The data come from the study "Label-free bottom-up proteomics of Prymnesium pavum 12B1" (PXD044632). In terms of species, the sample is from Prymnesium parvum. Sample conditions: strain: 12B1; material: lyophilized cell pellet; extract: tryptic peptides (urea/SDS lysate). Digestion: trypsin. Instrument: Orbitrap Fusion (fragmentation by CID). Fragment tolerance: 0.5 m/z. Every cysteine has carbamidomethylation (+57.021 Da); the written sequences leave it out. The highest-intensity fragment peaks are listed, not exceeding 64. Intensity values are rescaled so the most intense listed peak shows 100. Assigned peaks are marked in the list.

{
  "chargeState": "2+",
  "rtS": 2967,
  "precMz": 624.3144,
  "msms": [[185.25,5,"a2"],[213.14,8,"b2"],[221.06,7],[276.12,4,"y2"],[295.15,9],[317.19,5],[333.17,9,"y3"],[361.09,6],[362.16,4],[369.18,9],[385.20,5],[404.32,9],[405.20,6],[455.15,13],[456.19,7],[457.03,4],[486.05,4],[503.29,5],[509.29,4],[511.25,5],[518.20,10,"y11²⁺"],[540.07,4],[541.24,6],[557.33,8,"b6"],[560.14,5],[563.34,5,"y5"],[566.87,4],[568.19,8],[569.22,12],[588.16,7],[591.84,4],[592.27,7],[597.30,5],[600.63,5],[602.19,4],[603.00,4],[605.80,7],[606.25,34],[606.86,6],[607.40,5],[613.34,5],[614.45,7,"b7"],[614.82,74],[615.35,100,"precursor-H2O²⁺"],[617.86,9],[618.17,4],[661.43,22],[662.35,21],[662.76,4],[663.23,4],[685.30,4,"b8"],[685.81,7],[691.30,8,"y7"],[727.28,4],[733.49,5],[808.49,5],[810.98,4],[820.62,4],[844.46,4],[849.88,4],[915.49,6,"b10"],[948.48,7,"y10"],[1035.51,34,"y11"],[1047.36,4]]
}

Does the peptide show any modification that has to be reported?
None to report.

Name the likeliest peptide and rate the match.
VLSGAEGAMVGEK (99%)

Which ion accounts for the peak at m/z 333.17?
The signal at m/z 333.17 is annotated y3: the last 3 residues (GEK), charge 1+.

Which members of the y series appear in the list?
y2, y3, y5, y7, y10 and y11.